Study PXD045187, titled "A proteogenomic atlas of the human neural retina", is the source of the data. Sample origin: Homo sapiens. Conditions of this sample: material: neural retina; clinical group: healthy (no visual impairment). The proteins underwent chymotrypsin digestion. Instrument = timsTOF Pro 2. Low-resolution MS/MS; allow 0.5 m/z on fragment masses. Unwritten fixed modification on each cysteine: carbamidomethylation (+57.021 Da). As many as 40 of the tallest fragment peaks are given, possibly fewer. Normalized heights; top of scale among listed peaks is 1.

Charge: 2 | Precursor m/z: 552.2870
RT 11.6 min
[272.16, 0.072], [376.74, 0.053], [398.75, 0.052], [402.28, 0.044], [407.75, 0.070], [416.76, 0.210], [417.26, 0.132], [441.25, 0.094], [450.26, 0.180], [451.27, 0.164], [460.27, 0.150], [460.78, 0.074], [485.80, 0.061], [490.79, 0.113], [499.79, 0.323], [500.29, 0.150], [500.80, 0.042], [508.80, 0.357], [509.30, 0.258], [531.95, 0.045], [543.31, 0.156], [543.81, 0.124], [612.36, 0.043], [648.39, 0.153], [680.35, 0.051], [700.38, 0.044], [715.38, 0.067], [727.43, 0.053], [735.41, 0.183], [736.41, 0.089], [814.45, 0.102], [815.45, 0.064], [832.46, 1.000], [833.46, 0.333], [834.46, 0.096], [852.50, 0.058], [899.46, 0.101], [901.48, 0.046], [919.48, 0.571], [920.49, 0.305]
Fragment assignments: 648.39 is y_6 | 735.41 is y_7 | 832.46 is y_8 | 416.76 is y_8++ | 919.48 is y_9 | 460.27 is y_9++ | 508.80 is y_10++ | 272.16 is b_3 | 899.46 is b_9 | 450.26 is b_9++ | 814.45 is y_8-H2O | 407.75 is y_8-H2O++ | 901.48 is y_9-H2O | 499.79 is b_10++ or y_10-H2O++ | 736.41 is y_7 iso1 | 833.46 is y_8 iso1 | 920.49 is y_9 iso1
Hits:
1. SPSPSSRVTVS (confident)
PTMs: none
Formula: C45H78N14O18
Intensity explained: 68%
Backbone bonds with an ion: 6 of 10
Order not fixed by the main ion series: S6-T9, V10-S11